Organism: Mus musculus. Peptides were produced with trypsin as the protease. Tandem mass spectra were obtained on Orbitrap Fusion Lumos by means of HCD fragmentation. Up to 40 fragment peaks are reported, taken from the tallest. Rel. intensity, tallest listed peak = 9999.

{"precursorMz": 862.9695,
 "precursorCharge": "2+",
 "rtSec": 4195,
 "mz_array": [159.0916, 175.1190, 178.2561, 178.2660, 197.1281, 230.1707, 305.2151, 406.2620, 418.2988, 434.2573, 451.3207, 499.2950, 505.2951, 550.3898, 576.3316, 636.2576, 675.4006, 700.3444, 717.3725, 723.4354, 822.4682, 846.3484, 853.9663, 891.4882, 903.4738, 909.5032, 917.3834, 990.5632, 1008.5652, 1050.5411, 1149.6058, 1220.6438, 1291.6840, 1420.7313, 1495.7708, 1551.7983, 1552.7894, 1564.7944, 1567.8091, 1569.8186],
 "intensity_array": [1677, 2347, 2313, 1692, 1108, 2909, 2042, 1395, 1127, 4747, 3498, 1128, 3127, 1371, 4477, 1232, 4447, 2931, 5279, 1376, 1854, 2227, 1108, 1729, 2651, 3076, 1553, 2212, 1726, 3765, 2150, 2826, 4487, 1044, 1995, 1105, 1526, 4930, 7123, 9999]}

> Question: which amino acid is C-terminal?
Arginine (R)

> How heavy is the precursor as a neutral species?
1723.924 Da, which is the difference m/z − 1.00728 multiplied by 2.

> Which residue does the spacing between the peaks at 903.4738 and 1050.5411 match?
A gap of 147.0673 fits phenylalanine (F), residue mass 147.0684.

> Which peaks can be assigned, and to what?
  175.12 y1
  197.13 internal VP
  305.22 cleaved tag
  406.26 a1
  434.26 b1
  505.30 b2
  576.33 b3
  675.40 b4
  700.34 y6-NH3
  717.37 y6
  822.47 b5
  853.97 p-H2O++
  891.49 b6-H2O
  903.47 y8
  909.50 b6
  990.56 b7-H2O
  1008.57 b7
  1050.54 y9
  1149.61 y10
  1220.64 y11
  1291.68 y12

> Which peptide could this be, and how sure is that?
[TMTpro]-EAAVFSVPVMTNR
Estimated probability: 99%